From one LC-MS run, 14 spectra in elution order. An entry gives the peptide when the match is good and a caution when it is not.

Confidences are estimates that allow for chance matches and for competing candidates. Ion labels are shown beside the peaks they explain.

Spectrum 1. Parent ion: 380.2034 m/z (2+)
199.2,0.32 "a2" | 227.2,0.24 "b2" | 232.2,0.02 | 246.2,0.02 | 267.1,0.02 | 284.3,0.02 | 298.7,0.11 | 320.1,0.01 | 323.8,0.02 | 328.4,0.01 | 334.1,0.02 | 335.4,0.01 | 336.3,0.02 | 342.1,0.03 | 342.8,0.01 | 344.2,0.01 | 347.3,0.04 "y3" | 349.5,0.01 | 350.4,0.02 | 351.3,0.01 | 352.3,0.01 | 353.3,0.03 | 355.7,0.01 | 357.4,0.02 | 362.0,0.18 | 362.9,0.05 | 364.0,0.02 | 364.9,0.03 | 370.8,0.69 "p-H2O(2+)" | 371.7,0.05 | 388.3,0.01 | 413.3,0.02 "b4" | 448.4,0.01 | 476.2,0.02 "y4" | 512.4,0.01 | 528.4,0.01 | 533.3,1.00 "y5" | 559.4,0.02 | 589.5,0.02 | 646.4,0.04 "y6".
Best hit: LIGEN[+0.9840]GR
Est. probability: 0.98

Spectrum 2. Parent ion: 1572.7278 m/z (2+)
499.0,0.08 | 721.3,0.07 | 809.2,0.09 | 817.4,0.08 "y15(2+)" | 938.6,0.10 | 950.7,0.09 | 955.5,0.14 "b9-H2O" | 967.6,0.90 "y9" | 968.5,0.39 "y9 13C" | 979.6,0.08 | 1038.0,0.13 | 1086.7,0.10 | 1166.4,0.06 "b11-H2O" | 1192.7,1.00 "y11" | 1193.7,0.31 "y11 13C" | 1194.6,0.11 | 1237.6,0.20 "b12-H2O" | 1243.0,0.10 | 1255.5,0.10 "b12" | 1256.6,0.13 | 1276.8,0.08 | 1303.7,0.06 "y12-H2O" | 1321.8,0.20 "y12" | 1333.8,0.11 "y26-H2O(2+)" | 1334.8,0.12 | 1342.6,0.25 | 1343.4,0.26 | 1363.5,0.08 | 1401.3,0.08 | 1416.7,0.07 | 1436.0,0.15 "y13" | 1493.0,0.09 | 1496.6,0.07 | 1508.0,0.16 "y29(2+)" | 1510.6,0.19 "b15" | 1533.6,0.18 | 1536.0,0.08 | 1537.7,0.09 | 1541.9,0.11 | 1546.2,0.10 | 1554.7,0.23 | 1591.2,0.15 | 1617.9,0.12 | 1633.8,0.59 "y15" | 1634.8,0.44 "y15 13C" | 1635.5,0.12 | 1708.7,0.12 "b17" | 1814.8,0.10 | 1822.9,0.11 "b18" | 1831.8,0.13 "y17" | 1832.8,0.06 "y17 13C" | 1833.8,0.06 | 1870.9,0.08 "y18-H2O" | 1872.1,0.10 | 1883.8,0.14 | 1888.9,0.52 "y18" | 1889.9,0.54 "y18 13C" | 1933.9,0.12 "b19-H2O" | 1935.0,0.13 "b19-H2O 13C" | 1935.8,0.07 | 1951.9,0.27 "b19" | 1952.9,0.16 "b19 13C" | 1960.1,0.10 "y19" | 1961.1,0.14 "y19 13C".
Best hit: ESNEPAESEPNAGPTPTNEPQPPVEAGELR isolated at M+1
Est. probability: 0.90

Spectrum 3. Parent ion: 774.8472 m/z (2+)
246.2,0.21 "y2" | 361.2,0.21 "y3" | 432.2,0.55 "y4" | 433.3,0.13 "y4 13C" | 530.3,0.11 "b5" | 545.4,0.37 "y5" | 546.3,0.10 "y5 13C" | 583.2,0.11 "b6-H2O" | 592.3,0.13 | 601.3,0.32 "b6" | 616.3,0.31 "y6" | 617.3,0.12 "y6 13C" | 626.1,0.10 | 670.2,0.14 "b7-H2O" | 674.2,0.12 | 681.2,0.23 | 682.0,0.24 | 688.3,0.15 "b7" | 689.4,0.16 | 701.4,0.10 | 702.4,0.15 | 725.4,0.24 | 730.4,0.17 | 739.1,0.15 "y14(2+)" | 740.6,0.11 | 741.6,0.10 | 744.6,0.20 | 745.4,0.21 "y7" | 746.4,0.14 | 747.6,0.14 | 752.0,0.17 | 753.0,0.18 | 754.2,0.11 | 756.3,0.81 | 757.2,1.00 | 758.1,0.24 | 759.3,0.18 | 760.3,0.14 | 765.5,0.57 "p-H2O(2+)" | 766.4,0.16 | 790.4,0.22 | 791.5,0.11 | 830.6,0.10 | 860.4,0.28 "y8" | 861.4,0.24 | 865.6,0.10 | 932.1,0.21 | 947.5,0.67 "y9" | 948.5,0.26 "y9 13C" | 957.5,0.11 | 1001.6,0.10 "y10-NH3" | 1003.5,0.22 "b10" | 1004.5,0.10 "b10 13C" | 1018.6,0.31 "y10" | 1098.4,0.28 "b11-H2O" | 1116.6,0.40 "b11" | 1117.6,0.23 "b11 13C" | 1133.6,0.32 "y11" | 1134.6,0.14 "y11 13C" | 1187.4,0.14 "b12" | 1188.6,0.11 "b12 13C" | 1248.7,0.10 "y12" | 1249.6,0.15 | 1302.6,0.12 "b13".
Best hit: ADLDDASDEAIADAR isolated at M+1
Est. probability: 0.99

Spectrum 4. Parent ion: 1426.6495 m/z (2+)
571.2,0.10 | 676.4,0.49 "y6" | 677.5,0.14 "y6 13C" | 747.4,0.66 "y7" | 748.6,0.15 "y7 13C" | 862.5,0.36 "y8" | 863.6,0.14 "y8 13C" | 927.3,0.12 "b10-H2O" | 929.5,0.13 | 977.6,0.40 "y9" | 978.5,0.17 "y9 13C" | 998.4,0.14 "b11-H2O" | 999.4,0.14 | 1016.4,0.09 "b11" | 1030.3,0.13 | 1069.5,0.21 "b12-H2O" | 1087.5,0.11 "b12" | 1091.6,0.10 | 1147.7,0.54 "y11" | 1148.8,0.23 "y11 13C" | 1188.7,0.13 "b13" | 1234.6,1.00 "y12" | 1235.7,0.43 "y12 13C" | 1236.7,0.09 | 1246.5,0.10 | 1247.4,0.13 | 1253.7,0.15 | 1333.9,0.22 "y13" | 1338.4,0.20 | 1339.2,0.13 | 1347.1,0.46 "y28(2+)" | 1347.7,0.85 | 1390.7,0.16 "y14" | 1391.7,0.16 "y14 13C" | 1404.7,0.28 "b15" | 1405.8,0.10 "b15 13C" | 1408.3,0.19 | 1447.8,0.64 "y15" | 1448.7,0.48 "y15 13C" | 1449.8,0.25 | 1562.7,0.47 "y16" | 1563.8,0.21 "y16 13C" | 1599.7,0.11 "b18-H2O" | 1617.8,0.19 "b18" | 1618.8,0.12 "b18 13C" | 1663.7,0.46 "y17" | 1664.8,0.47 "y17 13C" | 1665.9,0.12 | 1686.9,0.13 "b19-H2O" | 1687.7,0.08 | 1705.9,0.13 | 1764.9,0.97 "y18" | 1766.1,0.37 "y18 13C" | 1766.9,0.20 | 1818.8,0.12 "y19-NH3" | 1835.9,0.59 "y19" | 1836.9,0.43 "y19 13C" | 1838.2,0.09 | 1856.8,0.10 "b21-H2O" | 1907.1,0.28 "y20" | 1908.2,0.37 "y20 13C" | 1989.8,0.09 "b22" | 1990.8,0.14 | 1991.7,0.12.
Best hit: SAPDASAESEAATTDGGVSGLDDAPTVFGR isolated at M+1
Est. probability: 0.99

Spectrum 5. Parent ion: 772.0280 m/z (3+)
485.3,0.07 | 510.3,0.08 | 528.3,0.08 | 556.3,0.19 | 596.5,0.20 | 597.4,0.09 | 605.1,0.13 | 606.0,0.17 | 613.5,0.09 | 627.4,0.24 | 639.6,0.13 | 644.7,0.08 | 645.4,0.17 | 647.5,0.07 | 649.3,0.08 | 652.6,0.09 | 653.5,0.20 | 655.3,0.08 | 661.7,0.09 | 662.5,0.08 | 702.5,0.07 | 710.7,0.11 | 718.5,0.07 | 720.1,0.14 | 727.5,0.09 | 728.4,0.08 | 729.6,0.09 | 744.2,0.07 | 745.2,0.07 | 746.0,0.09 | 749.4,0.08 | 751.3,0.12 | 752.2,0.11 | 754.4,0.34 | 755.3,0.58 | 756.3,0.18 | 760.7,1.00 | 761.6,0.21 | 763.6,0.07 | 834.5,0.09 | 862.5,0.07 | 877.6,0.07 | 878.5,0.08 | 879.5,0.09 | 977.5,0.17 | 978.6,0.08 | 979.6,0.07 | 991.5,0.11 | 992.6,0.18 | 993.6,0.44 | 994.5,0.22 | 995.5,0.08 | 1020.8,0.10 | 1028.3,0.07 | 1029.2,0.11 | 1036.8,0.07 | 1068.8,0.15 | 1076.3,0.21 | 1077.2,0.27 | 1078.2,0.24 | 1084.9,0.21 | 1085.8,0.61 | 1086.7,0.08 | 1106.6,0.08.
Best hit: none found

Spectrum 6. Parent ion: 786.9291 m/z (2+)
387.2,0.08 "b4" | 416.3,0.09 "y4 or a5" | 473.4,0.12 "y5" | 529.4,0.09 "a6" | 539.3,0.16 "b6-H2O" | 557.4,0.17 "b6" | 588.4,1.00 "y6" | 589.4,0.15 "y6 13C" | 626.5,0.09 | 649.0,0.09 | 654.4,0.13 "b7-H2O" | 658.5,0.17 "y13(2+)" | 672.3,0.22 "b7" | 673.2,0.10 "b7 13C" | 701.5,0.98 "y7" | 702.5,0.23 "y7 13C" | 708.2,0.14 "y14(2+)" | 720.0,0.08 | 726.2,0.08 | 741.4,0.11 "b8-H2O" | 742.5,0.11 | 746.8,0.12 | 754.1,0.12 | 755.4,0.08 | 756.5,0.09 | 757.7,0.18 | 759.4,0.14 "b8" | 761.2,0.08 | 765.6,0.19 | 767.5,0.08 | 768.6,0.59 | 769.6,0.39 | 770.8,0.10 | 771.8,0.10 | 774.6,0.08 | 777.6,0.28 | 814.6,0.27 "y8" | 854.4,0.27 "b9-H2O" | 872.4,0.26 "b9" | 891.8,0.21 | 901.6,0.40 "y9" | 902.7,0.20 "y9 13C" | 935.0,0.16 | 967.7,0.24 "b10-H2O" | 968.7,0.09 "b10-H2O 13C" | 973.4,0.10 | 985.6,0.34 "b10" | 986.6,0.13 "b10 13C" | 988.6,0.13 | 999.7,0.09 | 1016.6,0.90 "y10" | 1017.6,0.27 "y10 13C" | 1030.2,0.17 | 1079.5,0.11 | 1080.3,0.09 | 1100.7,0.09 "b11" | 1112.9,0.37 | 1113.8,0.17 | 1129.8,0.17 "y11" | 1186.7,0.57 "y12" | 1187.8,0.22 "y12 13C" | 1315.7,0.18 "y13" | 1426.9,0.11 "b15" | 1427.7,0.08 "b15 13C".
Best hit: TGVEGLDSILN[+0.9840]GGIVK
Est. probability: 0.99

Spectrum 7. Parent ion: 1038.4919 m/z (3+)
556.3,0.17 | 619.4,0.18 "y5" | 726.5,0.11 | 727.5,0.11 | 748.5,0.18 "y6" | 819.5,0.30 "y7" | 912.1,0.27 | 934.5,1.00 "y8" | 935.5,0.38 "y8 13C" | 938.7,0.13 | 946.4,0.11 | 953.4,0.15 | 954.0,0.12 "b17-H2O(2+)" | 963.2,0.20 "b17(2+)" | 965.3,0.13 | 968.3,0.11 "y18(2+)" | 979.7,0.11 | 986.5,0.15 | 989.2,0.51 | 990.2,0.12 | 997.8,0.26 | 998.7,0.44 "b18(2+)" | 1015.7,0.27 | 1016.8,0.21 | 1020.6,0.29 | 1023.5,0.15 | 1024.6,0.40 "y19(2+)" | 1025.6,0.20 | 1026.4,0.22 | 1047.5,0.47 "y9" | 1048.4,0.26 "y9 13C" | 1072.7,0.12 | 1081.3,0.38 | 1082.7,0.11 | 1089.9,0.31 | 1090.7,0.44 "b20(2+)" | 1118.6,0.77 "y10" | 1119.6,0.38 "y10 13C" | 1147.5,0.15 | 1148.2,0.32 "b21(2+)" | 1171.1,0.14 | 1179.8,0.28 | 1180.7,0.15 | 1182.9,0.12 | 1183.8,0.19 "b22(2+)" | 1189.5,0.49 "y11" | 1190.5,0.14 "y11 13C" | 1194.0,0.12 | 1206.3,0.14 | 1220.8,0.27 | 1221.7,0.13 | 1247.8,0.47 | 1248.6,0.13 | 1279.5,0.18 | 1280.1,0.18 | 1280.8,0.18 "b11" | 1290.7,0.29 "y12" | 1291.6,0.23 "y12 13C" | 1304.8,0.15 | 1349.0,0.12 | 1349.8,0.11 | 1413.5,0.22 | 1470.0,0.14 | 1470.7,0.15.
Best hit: KSEVDTEYNITSVDQ[+0.9840]LTAAIDAEDSELR
Est. probability: 0.70
Other contenders: KSEVDTEYN[+0.9840]ITSVDQLTAAIDAEDSELR - 0.15

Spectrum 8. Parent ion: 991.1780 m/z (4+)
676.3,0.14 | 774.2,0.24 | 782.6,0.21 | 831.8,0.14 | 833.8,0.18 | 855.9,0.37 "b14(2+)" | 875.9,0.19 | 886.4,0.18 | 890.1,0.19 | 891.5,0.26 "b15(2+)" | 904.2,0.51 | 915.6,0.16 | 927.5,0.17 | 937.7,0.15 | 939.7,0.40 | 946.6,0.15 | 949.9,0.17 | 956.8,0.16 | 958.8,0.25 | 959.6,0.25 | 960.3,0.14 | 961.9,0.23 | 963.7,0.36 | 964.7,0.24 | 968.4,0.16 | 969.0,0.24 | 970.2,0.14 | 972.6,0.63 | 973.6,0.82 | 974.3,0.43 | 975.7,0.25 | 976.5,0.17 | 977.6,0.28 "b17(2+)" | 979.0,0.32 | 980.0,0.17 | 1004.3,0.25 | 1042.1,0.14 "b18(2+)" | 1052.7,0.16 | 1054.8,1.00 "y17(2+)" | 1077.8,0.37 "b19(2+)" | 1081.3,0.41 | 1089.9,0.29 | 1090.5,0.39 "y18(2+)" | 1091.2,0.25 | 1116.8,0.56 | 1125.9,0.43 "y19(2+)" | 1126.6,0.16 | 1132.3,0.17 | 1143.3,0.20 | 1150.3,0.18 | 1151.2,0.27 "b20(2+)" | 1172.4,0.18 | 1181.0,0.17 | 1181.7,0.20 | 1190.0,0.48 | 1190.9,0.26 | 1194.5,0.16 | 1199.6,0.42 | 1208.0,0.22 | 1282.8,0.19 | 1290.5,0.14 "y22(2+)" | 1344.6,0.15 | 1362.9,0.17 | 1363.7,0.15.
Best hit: VWYDAHSDEYDSLEAATEAFLEDAVDWEEFN[+0.9840]HR isolated at M+1
Est. probability: 0.80
Other contenders: VWYDAHSDEYDSLEAATEAFLEDAVDWEEFNHR isolated at M+2 - 0.10

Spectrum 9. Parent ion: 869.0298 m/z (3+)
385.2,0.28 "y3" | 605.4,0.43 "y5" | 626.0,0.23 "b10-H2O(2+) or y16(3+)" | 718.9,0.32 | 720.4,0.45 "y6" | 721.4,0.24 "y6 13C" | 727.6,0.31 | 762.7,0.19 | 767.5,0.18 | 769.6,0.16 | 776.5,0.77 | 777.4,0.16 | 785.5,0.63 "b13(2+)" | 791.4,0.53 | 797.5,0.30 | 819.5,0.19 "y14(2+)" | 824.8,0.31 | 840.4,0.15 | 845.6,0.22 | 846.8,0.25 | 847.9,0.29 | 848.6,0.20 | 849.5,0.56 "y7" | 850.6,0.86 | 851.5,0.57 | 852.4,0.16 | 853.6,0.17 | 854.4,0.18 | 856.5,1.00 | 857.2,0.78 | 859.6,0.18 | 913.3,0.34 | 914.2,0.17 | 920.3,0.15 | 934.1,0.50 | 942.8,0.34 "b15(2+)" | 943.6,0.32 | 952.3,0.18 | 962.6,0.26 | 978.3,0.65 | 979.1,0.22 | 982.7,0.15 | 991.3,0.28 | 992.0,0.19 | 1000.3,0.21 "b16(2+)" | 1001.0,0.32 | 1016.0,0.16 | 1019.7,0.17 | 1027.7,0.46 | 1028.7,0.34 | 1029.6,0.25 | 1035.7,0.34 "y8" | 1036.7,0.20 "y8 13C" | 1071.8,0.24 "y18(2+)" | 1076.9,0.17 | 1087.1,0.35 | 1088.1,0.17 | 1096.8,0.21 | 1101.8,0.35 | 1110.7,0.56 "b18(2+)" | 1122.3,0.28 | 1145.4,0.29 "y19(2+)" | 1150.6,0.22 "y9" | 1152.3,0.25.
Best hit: EWFEHHTGEDADDWEDGYPIR isolated at M+1
Est. probability: 0.99

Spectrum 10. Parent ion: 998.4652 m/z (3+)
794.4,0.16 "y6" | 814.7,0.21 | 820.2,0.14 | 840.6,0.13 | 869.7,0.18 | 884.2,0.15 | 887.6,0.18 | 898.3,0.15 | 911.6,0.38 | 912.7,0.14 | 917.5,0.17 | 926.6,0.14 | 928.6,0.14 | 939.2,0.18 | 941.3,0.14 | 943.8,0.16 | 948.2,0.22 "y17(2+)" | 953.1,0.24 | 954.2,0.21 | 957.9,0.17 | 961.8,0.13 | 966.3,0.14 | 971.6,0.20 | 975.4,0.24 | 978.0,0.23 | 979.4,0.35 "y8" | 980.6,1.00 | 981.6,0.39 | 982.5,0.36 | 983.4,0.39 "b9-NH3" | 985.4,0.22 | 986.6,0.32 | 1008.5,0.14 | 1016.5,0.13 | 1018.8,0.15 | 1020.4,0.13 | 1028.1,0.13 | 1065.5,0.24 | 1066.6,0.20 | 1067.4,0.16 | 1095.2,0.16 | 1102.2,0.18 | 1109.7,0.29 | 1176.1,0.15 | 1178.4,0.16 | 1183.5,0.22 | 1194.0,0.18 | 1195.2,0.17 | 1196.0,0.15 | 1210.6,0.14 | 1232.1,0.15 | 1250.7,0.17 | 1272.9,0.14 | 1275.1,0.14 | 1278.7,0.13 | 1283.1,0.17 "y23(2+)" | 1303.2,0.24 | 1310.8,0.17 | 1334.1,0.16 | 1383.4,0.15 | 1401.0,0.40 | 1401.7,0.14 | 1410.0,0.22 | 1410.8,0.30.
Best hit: IEQ[+0.9840]GDDVEIVDDVAEAVESGQEEFTIR
Est. probability: 0.30
Other contenders: IEQGDDVEIVDDVAEAVESGQEEFTIR isolated at M+1 - 0.10

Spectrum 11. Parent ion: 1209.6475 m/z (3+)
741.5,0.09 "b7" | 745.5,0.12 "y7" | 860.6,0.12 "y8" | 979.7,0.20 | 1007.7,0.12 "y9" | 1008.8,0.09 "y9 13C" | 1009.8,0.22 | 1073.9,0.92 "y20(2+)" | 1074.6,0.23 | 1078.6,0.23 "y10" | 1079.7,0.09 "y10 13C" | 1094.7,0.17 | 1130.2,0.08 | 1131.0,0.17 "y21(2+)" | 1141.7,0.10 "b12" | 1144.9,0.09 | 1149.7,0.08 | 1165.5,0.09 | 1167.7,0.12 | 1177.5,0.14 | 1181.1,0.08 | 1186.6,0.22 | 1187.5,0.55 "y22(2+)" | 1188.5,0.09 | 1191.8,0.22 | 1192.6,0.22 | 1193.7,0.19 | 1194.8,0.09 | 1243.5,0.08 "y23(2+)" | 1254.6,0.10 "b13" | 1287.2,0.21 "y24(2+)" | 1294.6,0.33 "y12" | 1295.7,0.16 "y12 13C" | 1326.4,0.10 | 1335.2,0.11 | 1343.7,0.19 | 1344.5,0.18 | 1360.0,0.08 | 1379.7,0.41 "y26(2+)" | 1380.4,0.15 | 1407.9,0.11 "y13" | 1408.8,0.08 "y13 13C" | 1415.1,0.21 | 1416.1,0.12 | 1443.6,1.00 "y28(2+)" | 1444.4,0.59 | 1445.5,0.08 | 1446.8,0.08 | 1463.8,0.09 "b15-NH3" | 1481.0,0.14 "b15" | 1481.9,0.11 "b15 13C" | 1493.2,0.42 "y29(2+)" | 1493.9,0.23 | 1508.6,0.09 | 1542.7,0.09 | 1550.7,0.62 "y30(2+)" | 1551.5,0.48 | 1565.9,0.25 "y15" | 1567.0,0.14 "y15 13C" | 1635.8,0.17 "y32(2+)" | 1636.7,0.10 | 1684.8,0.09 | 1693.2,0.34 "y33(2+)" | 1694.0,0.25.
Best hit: LQDGIDVGAANSILIKPN[+0.9840]QIGTLTDAFDAVELASR
Est. probability: 0.60
Other contenders: LQDGIDVGAANSILIKPNQ[+0.9840]IGTLTDAFDAVELASR - 0.20; LQDGIDVGAANSILIKPNQIGTLTDAFDAVELASR isolated at M+1 - 0.05

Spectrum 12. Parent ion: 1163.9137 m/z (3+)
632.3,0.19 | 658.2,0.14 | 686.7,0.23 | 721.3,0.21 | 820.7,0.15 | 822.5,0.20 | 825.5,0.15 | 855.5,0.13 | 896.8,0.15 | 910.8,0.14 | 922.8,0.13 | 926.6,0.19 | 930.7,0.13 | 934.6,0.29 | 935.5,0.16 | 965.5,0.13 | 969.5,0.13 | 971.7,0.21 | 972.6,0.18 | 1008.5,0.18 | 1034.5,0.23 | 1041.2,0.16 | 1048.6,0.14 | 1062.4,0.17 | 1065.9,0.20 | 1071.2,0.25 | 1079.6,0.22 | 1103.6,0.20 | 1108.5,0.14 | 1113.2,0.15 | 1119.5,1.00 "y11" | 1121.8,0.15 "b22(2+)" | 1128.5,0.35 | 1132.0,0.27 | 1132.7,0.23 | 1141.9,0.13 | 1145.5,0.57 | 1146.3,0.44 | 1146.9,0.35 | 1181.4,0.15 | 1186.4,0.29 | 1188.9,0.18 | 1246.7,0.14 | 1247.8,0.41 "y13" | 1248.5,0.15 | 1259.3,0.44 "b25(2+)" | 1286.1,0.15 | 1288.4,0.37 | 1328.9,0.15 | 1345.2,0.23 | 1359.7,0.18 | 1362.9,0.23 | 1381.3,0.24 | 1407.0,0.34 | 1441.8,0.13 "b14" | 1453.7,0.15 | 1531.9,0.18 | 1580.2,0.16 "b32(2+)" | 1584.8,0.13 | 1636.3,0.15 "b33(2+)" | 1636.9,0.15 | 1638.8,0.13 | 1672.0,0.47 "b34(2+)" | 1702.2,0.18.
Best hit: VGDTVSIEDGQLVQGTIDEDAVGAFGGEIVDALAK isolated at M+1
Est. probability: 0.55

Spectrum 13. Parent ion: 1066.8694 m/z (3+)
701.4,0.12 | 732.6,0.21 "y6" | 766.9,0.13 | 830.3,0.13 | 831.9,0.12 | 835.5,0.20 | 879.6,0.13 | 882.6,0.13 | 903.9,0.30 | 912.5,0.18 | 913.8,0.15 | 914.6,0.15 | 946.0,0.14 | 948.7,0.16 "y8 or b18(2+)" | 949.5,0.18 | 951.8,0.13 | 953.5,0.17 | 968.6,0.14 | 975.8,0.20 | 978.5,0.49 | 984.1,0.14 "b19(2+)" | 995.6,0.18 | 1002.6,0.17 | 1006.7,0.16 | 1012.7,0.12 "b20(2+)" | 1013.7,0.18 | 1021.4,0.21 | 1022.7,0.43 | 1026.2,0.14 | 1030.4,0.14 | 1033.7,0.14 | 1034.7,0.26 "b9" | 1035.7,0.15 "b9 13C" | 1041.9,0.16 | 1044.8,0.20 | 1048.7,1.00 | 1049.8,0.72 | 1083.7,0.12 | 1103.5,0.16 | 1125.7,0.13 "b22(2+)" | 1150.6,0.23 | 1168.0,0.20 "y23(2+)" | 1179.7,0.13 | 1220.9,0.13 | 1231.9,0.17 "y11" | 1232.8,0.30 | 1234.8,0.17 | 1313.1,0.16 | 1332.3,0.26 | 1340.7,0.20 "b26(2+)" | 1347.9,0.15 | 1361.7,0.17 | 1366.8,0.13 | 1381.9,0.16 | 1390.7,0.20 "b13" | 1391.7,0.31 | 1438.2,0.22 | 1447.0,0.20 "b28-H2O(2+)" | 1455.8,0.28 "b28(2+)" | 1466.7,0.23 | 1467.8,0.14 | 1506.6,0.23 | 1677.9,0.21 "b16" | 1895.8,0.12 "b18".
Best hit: TM[+15.9949]PLFEEAVDAGIDATFAAGLLESTLTELR isolated at M+1
Est. probability: 0.60

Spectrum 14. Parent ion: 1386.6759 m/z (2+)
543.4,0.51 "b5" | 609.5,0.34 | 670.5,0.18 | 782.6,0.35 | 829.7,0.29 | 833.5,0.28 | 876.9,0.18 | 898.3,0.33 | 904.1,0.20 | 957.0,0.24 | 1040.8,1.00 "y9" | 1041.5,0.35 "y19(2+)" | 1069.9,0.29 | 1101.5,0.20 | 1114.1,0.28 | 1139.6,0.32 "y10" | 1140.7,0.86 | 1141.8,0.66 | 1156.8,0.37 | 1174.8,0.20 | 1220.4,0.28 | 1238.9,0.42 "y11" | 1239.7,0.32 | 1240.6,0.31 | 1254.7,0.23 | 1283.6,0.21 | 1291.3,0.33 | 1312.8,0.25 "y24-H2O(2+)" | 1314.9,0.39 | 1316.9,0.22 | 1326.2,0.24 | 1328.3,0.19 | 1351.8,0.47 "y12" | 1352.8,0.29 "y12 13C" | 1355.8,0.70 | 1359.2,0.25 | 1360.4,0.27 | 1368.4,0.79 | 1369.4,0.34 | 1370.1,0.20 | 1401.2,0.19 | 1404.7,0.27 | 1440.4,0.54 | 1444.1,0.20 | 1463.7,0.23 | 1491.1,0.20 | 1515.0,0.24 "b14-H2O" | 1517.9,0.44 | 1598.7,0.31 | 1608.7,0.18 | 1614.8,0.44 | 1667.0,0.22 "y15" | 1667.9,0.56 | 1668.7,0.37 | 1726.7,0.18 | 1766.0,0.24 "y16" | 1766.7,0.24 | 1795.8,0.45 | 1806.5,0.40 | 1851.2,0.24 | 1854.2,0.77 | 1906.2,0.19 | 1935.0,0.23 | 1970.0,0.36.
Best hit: QEVADFLDSVDEALVVEMTASAQFR isolated at M+2
Est. probability: 0.50
Other contenders: QEVADFLDSVDEALVVEMTASAQ[+0.9840]FR isolated at M+1 - 0.10

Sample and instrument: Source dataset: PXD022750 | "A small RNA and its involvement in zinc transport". The sample was prepared from Haloferax volcanii. Conditions of this sample: strain: H66; genotype: wild type; material: cells; extract: cytosolic fraction; medium: Hv-Ca medium with uracil; time: exponential phase (OD650 0.6-0.74). Enzyme: trypsin. Spectra were acquired by CID fragmentation; the instrument was LTQ Orbitrap Velos. The fragment scans are low resolution (about ±0.5 m/z).